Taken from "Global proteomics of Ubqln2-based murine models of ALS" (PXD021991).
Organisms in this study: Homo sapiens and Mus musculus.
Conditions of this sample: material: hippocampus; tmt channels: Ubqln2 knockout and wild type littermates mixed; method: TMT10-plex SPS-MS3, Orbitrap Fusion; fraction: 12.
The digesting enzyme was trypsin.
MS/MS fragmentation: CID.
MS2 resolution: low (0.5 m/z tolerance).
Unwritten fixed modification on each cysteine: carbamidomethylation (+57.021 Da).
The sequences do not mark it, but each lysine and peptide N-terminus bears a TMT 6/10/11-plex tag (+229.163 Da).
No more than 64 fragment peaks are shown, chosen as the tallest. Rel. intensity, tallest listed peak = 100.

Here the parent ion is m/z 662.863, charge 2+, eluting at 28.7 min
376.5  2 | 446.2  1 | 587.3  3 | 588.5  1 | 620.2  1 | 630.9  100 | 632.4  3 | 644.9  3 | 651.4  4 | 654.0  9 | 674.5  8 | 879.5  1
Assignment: SELDQM(ox)K, probability 0.90
Mods: oxidation on M6
Monoisotopic mass: 1323.7110 Da
Backbone bonds with an ion: 2 of 6
Neutral mass: 1323.711 Da
Residues whose order the peaks leave open: S1-D4, Q5-M6
Fragment matches: 376.5 (y1+); 651.4 (y3+); 654.0 (p-H2O++); 674.5 (b4+)